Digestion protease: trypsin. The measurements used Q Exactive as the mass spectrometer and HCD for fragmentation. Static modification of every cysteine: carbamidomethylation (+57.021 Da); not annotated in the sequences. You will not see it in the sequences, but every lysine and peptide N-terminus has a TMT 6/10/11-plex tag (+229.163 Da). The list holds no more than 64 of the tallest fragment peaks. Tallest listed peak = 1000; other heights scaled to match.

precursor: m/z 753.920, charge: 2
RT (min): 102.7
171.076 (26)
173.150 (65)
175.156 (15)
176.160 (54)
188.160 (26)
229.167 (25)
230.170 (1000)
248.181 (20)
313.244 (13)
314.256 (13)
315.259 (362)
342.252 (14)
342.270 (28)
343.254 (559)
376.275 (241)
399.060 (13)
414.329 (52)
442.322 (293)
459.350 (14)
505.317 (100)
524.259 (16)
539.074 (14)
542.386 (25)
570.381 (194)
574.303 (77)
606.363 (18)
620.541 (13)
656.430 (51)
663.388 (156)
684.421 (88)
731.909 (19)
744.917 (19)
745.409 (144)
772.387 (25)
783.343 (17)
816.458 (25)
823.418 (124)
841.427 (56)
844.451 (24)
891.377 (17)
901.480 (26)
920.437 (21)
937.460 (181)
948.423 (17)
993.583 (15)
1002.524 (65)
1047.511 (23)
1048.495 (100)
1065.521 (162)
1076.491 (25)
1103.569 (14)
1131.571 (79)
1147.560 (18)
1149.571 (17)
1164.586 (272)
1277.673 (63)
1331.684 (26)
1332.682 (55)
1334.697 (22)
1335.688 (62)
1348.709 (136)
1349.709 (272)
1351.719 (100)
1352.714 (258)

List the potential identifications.
IVQNCGTEK, 0.99

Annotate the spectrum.
ion	m/z
y(1)	376.275
y(2)	505.317
y(3)	606.363
y(4)	663.388
y(5)	823.418
y(6)	937.460
y(7)	1065.521
y(8)	1164.586
b(1)	343.254
b(2)	442.322
b(3)	570.381
b(4)	684.421
b(5)	844.451
b(6)	901.480
b(7)	1002.524
b(8)	1131.571
y(6)-NH3	920.437
y(7)-H2O	1047.511
y(7)-NH3	1048.495
y(7)-H2O²⁺	524.259
y(8)-NH3	1147.560
a(1)	315.259
a(2)	414.329
a(3)	542.386
a(4)	656.430
a(5)	816.458
a(8)	1103.569
p-H2O²⁺	744.917
p-NH3²⁺	745.409
cleaved tag	230.170

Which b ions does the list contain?
b1, b2, b3, b4, b5, b6, b7 and b8.

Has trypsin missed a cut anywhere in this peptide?
Zero missed sites.

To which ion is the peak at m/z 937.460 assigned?
The annotation at m/z 937.460 is y(6), which stands for the last 6 residues (NCGTEK), charge 1+.

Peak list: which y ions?
y1, y2, y3, y4, y5, y6, y7 and y8.